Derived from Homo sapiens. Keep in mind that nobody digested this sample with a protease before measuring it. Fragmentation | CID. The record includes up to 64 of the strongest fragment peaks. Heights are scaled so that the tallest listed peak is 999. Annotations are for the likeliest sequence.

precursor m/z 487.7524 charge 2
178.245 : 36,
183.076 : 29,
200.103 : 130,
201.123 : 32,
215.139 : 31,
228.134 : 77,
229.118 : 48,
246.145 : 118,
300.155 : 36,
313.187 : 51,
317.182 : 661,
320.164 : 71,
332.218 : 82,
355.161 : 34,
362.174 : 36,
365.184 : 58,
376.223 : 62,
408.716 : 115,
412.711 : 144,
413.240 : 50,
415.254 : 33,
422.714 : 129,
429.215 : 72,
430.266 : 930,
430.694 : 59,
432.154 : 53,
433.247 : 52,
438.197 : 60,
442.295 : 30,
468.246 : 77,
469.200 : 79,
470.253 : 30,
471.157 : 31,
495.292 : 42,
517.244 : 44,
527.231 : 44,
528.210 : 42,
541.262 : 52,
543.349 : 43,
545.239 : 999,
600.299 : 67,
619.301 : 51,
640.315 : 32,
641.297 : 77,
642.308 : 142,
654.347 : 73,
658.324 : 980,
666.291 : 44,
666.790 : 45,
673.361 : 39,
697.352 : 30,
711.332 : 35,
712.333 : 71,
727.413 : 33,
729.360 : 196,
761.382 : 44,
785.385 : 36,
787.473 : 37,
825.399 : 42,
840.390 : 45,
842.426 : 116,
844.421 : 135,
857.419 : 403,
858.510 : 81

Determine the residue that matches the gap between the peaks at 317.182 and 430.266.
Gap 113.084: leucine or isoleucine (L/I), residue mass 113.084.

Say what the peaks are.
y2 246.145; y3 317.182; y4 430.266; y5 543.349; b4 432.154; b5 545.239; b6 658.324; b7 729.360; b8 857.419; y2-H2O 228.134; y2-NH3 229.118; y3-NH3 300.155; y4-NH3 413.240; b5-H2O 527.231; b5-NH3 528.210; b6-H2O 640.315; b6-NH3 641.297; b7-NH3 712.333; b8-NH3 840.390; a5 517.244; int. AQ 200.103; int. LAQ 313.187

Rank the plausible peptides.
AMNDILAQV (confidence 99%)
Further peaks fit a co-eluting peptide: TENPVIMGL, charge 2, m/z 487.25; its peaks: y3 320.164; y4 433.247; b5 541.262; b6 654.347; b7 785.385